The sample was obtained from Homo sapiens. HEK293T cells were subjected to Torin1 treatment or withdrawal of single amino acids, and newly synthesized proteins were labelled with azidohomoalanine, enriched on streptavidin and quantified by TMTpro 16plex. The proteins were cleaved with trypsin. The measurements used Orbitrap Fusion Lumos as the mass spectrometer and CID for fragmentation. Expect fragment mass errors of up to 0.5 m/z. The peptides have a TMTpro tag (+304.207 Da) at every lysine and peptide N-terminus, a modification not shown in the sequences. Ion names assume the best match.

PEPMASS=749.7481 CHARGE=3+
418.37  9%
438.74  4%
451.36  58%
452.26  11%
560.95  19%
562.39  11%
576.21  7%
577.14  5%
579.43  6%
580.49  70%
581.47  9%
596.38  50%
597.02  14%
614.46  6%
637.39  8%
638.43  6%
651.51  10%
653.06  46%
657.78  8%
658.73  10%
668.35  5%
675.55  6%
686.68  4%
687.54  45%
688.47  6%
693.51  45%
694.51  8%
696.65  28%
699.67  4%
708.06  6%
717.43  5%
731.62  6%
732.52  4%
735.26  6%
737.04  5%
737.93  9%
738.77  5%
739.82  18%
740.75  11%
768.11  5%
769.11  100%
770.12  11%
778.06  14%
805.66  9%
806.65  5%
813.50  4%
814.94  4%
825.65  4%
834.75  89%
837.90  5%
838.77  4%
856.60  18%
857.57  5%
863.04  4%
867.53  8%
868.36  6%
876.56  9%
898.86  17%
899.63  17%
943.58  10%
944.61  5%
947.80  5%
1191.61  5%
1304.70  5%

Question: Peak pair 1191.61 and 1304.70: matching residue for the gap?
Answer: Measured gap 113.09 versus residue mass 113.08: a match to leucine or isoleucine (L/I).

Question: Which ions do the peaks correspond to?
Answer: y1+ +K at 451.36; y2+ +E at 580.49; y3+ +L at 693.51; y4+ +Y at 856.60; y5+ +S at 943.58; b1+ +L at 418.37; b3+ +PV at 614.46; b5+ +MM at 876.56; b7++ +DE at 560.95; b8+ +A at 1191.61; b8++ at 596.38; b9+ +L at 1304.70; b9++ at 653.06; b10++ +S at 696.65; b11++ +Y at 778.06; b12++ +L at 834.75; b13++ +E at 898.86; y2-H2O+ at 562.39; y3-H2O+ at 675.55; b10-H2O++ at 687.54; b11-H2O++ at 769.11; y1+ 13C at 452.26; y2+ 13C at 581.47; y3+ 13C at 694.51; y4+ 13C at 857.57; y5+ 13C at 944.61

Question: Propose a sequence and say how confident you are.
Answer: {"LPVMMDEALSYLEK": "99%"}

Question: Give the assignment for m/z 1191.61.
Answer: m/z 1191.61 is assigned as b8+, that is, the first 8 residues (LPVMMDEA), charge 1+.

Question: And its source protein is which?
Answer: Dolichyl-phosphate beta-glucosyltransferase (ALG5, Q9Y673), residues 80 to 93.